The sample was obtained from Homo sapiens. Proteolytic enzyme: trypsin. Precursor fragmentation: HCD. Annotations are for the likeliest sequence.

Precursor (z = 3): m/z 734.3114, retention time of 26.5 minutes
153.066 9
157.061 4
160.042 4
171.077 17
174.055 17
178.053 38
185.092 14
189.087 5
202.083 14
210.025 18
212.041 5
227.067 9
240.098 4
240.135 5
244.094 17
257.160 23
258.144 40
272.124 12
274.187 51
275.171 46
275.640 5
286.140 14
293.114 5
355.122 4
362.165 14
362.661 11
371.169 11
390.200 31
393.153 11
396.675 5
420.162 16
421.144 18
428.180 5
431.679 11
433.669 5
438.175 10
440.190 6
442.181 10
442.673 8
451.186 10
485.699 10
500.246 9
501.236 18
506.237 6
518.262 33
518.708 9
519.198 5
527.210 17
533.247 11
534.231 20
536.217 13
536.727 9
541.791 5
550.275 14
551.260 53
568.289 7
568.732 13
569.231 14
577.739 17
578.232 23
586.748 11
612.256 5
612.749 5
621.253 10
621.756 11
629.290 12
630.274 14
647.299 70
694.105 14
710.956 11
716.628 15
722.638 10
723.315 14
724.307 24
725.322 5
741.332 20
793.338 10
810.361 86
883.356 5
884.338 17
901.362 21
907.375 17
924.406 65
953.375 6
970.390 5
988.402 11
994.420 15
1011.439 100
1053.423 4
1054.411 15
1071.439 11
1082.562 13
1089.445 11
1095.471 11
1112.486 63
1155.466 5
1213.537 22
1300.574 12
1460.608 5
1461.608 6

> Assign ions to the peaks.
275.171  y2+
390.200  y3+
518.262  y4+
647.299  y5+
810.361  y6+
924.406  y7+
1011.439  y8+
1112.486  y9+
1213.537  y10+
1300.574  y11+
1460.608  y12+
244.094  b2+
438.175  b4+
551.260  b5+
741.332  b6+
371.169  b6++
901.362  b7+
451.186  b7++
988.402  b8+
1089.445  b9+
257.160  y2-H2O+
258.144  y2-NH3+
500.246  y4-H2O+
501.236  y4-NH3+
629.290  y5-H2O+
630.274  y5-NH3+
793.338  y6-NH3+
396.675  y6-H2O++
907.375  y7-NH3+
994.420  y8-NH3+
1095.471  y9-NH3+
227.067  b2-NH3+
420.162  b4-H2O+
421.144  b4-NH3+
533.247  b5-H2O+
534.231  b5-NH3+
723.315  b6-H2O+
724.307  b6-NH3+
362.165  b6-H2O++
362.661  b6-NH3++
883.356  b7-H2O+
884.338  b7-NH3+
442.181  b7-H2O++
442.673  b7-NH3++
970.390  b8-H2O+
485.699  b8-H2O++
1071.439  b9-H2O+
536.217  b9-H2O++
586.748  b10-H2O++
171.077  internal-ST-H2O
189.087  internal-ST
202.083  internal-SN
293.114  internal-YE
1461.608  y12+ 13C

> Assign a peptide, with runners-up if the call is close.
QDGHLW(kyn)C(cam)STTSNYEQDQK
Estimated confidence: 90%